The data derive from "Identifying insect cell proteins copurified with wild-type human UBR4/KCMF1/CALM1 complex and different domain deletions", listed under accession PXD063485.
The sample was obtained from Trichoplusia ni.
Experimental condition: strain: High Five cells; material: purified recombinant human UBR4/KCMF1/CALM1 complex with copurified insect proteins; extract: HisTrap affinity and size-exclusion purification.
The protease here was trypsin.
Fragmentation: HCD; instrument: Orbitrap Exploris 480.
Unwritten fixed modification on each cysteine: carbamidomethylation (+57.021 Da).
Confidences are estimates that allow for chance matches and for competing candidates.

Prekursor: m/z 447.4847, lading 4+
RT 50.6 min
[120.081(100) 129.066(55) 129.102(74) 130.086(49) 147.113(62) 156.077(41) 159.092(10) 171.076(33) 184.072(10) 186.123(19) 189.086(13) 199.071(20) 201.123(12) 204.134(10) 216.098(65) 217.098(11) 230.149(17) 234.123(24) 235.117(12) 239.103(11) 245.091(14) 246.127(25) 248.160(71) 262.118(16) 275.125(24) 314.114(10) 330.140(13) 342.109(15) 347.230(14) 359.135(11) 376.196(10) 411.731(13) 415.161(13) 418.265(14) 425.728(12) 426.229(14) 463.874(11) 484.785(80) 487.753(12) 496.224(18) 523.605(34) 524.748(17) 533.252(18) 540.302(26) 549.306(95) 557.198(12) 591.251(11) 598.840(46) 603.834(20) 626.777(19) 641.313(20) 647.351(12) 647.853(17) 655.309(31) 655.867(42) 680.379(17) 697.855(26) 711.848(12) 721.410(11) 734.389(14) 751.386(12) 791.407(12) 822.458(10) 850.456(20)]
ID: TNNFNVESLRGHAVTK (very high)
Modifications: none
Calculated monoisotopic mass: 1785.9122 Da
Cleavages seen: 10 of 15
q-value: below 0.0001
Protein match: Glycogen [starch] synthase (LOC113498597, A0A7E5W1S9)
Residues: 384-399
Protein's organism: Trichoplusia ni
Order not fixed by the main ion series: T1-N2, S8-H12
Assigned peaks:
[120.081(100)[F immonium] 129.066(55)[none] 129.102(74)[y1-H2O] 130.086(49)[y1-NH3] 147.113(62)[y1] 156.077(41)[none] 159.092(10)[none] 171.076(33)[none] 184.072(10)[none] 186.123(19)[none] 189.086(13)[none] 199.071(20)[b2-NH3] 201.123(12)[y4-NH3(2+)] 204.134(10)[none] 216.098(65)[b2] 217.098(11)[none] 230.149(17)[y2-H2O] 234.123(24)[int(NF-CO)] 235.117(12)[none] 239.103(11)[none] 245.091(14)[none] 246.127(25)[none] 248.160(71)[y2] 262.118(16)[int(NF)] 275.125(24)[none] 314.114(10)[none] 330.140(13)[b3] 342.109(15)[none] 347.230(14)[y3] 359.135(11)[none] 376.196(10)[none] 411.731(13)[none] 415.161(13)[none] 418.265(14)[y4] 425.728(12)[none] 426.229(14)[none] 463.874(11)[none] 484.785(80)[y9(2+)] 487.753(12)[none] 496.224(18)[none] 523.605(34)[none] 524.748(17)[none] 533.252(18)[none] 540.302(26)[y10-H2O(2+)] 549.306(95)[y10(2+)] 557.198(12)[none] 591.251(11)[b5] 598.840(46)[y11(2+)] 603.834(20)[none] 626.777(19)[none] 641.313(20)[none] 647.351(12)[y12-NH3(2+)] 647.853(17)[y12-NH3(2+)+i] 655.309(31)[none] 655.867(42)[y12(2+)] 680.379(17)[none] 697.855(26)[none] 711.848(12)[b13-H2O(2+)] 721.410(11)[none] 734.389(14)[none] 751.386(12)[none] 791.407(12)[none] 822.458(10)[none] 850.456(20)[none]]